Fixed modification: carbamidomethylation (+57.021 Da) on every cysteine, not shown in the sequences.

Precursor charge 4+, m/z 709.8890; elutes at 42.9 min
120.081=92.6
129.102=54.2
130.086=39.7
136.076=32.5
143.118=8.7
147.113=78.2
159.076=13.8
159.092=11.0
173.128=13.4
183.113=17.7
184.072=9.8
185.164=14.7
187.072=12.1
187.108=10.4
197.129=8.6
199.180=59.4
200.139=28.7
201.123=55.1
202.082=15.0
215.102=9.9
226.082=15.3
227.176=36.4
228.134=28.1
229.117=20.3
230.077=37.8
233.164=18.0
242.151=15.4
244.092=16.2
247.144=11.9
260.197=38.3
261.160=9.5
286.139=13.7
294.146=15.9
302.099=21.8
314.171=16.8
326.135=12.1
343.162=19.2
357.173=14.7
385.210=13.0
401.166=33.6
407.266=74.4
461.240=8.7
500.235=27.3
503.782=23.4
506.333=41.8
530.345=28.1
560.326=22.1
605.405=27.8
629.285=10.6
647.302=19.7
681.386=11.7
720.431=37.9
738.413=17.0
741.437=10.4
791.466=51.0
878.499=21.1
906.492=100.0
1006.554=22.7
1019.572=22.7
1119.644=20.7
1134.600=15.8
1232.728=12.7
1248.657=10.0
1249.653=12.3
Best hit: LLFRPGGHGALIENLNDLDADVVFIK
ID confidence: 99%
Elemental formula: C130H206N34O37 | Error: -0.5 ppm | Cleavages seen: 20 of 25 | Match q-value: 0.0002 | Neutral mass: 2835.527 Da | Order not shown by the fragments: F3-R4, P5-G7, G9-A10
Assignments: 120.081 -> imm. F | 129.102 -> y(1)-H2O | 130.086 -> y(1)-NH3 | 147.113 -> y(1) | 159.076 -> internal DA-CO | 187.072 -> internal DA | 187.108 -> internal DV-CO | 199.180 -> a(2) | 200.139 -> internal NL-CO | 201.123 -> internal DL-CO | 202.082 -> internal ND-CO | 215.102 -> internal DV | 226.082 -> internal EN-H2O | 227.176 -> b(2) | 228.134 -> internal NL | 229.117 -> internal DL | 230.077 -> internal ND | 233.164 -> internal LF-CO | 242.151 -> internal GAL | 244.092 -> internal EN | 247.144 -> internal VF | 260.197 -> y(2) | 261.160 -> internal LF | 286.139 -> internal ADV | 302.099 -> internal DAD | 314.171 -> internal DVV | 343.162 -> internal LND | 385.210 -> internal ADVV | 401.166 -> internal DADV | 407.266 -> y(3) | 461.240 -> internal DVVF | 503.782 -> b(10)^2 | 506.333 -> y(4) | 530.345 -> b(4) | 560.326 -> b(11)^2 | 605.405 -> y(5) | 681.386 -> b(13)^2 | 720.431 -> y(6) | 738.413 -> b(14)^2 | 741.437 -> b(7) | 791.466 -> y(7) | 878.499 -> b(8) | 906.492 -> y(8) | 1006.554 -> b(10) | 1019.572 -> y(9) | 1119.644 -> b(11) | 1134.600 -> y(10) | 1232.728 -> b(12) | 1248.657 -> y(11) | 1249.653 -> y(11)+i

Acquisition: The sample was digested using trypsin. Fragment spectra were generated by HCD and measured on Q Exactive HF.